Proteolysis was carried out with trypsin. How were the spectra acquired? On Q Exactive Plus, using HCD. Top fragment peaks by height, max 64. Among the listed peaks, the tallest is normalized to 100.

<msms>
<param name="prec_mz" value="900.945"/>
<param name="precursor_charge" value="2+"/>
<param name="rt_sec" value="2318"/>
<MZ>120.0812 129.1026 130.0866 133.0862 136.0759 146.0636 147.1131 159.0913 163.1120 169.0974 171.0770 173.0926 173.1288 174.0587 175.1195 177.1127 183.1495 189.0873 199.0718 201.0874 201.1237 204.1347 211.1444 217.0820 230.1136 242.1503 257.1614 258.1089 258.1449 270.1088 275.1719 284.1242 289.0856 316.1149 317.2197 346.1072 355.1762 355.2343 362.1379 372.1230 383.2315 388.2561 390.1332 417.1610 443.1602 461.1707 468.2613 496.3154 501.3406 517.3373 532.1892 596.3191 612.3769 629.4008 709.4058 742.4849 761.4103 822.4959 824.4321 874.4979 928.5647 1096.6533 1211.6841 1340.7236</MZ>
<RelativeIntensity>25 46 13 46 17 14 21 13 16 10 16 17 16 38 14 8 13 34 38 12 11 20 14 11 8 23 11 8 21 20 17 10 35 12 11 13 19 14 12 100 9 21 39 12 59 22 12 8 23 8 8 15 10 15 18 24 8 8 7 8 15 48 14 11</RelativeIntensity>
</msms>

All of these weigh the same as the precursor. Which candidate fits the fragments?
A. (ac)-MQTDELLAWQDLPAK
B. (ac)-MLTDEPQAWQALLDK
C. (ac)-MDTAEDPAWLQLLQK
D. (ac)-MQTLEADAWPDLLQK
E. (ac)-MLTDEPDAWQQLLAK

It's C: (ac)-MDTAEDPAWLQLLQK.

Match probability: 0.99
Fragment matches: 147.1131: y1; 275.1719: y2; 388.2561: y3; 501.3406: y4; 629.4008: y5; 742.4849: y6; 928.5647: y7; 1096.6533: y9; 1211.6841: y10; 1340.7236: y11; 174.0587: b1; 289.0856: b2; 390.1332: b3; 461.1707: b4; 129.1026: y1-18; 130.0866: y1-17; 257.1614: y2-18; 258.1449: y2-17; 612.3769: y5-17; 372.1230: b3-18; 443.1602: b4-18; 146.0636: a1; 362.1379: a3; 169.0974: internal-PA; 173.0926: internal-TA; 189.0873: internal-DT-28; 199.0718: internal-DT-18; 201.0874: internal-AE; 217.0820: internal-DT; 242.1503: internal-LQ; 284.1242: internal-DPA; 316.1149: internal-AED; 355.1762: internal-PAW; 355.2343: internal-LQL; 417.1610: internal-DTAE; 468.2613: internal-PAWL; 596.3191: internal-PAWLQ; 709.4058: internal-PAWLQL; 159.0913: imm. W